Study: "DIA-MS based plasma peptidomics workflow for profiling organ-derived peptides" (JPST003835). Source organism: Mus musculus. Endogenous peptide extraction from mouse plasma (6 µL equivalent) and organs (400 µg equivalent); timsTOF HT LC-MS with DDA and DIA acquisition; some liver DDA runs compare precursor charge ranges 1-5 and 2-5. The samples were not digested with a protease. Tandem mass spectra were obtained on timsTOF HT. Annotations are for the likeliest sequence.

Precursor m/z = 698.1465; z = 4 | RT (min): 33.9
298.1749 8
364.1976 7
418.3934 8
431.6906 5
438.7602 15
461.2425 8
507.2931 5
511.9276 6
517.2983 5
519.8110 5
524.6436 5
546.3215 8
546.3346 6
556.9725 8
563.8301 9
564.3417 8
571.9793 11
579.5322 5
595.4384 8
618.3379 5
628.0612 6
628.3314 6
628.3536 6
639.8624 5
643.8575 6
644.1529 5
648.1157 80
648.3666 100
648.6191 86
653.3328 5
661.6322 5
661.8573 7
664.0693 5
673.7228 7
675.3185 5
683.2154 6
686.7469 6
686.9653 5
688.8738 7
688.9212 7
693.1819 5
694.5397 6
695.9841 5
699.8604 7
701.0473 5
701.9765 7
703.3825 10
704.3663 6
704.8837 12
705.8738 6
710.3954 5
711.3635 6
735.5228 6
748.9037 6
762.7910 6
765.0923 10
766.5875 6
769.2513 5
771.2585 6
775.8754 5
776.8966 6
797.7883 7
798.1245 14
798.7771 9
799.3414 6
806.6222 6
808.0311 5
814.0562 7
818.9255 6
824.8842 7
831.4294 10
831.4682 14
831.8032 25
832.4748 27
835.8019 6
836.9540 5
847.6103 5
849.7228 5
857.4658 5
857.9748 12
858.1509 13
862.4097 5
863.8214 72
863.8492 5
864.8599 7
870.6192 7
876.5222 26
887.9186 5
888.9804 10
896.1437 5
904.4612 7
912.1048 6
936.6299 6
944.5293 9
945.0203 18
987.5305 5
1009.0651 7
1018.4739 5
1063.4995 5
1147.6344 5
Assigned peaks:
298.1749 → b3
438.7602 → y7^2
507.2931 → y8^2
563.8301 → y9^2
628.3536 → y10^2
648.1157 → y22^4
648.3666 → y22^4 M+1
648.6191 → y22^4 M+2
710.3954 → y18^3
797.7883 → y20^3
798.1245 → y20^3 M+1
831.4682 → y21^3
831.8032 → y21^3 M+1
863.8214 → y22^3
876.5222 → y7
944.5293 → y16^2
Matches:
  SLPTVYLKLGGKNYELHPDKYILK | 0.90
PTMs: none
Calculated mass: 2788.5527 Da
Precursor mass error: +1.5 ppm
Matched intensity: 45%
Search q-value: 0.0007
Measured neutral mass: 2788.557 Da